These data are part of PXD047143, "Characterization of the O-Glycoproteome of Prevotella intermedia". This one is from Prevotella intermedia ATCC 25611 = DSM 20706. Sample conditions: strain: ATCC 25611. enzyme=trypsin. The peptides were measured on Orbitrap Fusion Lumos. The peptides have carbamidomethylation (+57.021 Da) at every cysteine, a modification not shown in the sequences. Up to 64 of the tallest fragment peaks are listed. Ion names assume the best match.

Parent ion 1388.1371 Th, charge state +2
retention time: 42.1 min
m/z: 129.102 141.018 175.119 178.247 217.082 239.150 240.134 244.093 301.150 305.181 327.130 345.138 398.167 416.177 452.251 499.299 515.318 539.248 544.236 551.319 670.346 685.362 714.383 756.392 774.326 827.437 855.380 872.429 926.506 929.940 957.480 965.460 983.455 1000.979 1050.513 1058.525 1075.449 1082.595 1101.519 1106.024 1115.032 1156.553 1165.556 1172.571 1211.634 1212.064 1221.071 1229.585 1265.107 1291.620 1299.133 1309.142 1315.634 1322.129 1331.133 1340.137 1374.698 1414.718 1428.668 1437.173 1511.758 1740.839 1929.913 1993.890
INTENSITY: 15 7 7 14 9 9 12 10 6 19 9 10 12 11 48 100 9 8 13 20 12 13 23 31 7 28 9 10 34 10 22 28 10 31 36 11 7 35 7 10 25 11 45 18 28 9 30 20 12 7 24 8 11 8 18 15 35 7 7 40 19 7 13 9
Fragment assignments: 175.12 is y1 | 217.08 is b2 | 244.09 is internal-ADG | 327.13 is internal-DGPG | 499.30 is y5 | 685.36 is y7 | 756.39 is y8 | 774.33 is b14-NH3++ | 827.44 is y9 | 872.43 is y17++ | 926.51 is y10 | 929.94 is y18++ | 965.46 is y19++ | 1000.98 is y20++ | 1050.51 is y21++ | 1082.60 is y12 | 1106.02 is y22-H2O++ | 1115.03 is y22++ | 1156.55 is y23-H2O++ | 1165.56 is y23++ | 1211.63 is y13 | 1221.07 is y24-NH3++ | 1229.59 is y24++ | 1322.13 is y26-NH3++ | 1374.70 is y14 | 1511.76 is y15 | 1929.91 is y19
First choice: DTTQTEVAADTMHYEGVVAAADGPGIR (high, 90%)
Mods: none; Elemental formula: C116H183N33O44S; Monoisotopic mass: 2774.2817 Da; Precursor mass error: -8.0 ppm; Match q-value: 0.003; Protein: Copper resistance protein NlpE (CTI18_00645, A0A2G8I944); Residues: 31-57; Taxon: Prevotella intermedia; Neutral mass: 2774.260 Da; Specificity: one end was not made by the enzyme; Order not fixed by the main ion series: D1-T2, T11-M12, G16-V17, A21-D22, G23-I26